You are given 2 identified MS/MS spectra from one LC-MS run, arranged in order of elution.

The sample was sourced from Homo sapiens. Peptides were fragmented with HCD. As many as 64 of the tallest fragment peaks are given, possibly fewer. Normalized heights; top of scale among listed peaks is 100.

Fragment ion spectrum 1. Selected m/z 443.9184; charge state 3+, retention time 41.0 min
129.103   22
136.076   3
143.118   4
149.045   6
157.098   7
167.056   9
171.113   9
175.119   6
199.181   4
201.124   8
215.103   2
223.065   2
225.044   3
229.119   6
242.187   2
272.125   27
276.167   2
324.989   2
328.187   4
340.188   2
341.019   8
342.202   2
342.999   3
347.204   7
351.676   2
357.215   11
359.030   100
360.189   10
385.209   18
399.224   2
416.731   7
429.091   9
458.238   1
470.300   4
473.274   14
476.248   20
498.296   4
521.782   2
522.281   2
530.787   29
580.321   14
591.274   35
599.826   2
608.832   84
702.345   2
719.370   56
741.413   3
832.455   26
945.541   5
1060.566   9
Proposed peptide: IGVDLIKDEATR [99%]
Peak annotations:
- int(GV-CO), 129.103
- a2, 143.118
- int(GV), 157.098
- b2, 171.113
- y1, 175.119
- int(DL-CO), 201.124
- int(VD), 215.103
- int(DL), 229.119
- a3, 242.187
- int(GVD), 272.125
- y2, 276.167
- int(VDL), 328.187
- int(DLI), 342.202
- y3, 347.204
- y6-NH3^2, 351.676
- a4, 357.215
- y6^2, 360.189
- b4, 385.209
- y7^2, 416.731
- y4-H2O, 458.238
- a5, 470.300
- y8^2, 473.274
- y4, 476.248
- b5, 498.296
- y9-H2O^2, 521.782
- y9-H2O^2+i, 522.281
- y9^2, 530.787
- y10^2, 580.321
- y5, 591.274
- y11-H2O^2, 599.826
- y11^2, 608.832
- y6-NH3, 702.345
- y6, 719.370
- y7, 832.455
- y8, 945.541
- y9, 1060.566

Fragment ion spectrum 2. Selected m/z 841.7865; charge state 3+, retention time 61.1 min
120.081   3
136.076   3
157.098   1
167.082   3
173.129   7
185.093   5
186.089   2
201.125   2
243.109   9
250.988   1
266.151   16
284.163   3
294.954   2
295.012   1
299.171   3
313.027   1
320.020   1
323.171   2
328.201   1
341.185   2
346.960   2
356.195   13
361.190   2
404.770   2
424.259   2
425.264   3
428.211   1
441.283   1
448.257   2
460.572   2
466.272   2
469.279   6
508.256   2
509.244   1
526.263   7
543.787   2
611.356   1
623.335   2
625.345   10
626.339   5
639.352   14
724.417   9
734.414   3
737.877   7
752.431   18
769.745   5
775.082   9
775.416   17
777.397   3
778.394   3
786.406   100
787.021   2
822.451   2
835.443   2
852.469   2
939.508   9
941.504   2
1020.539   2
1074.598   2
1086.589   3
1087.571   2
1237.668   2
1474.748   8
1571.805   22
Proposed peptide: SLPSVGGQIIPPAGYFSQVAEHIR [90%]
Peak annotations:
- imm F, 120.081
- imm Y, 136.076
- int(VG), 157.098
- int(PS-H2O), 167.082
- a2, 173.129
- int(PS), 185.093
- int(GQ), 186.089
- b2, 201.125
- int(GGQ), 243.109
- int(PPA), 266.151
- int(PSV), 284.163
- int(GQI), 299.171
- int(PPAG), 323.171
- int(PSVG), 341.185
- int(GGQI), 356.195
- y3, 425.264
- b5-H2O, 466.272
- int(PSVGGQ), 526.263
- y9^2, 543.787
- y5, 625.345
- y6, 724.417
- y13^2, 737.877
- y22^3, 775.082
- y22^3+i, 775.416
- y14-H2O^2, 777.397
- y14^2, 786.406
- b9-NH3, 822.451
- y7-NH3, 835.443
- y7, 852.469
- y8, 939.508
- y19^2, 1020.539
- y9, 1086.589
- y13, 1474.748
- y14, 1571.805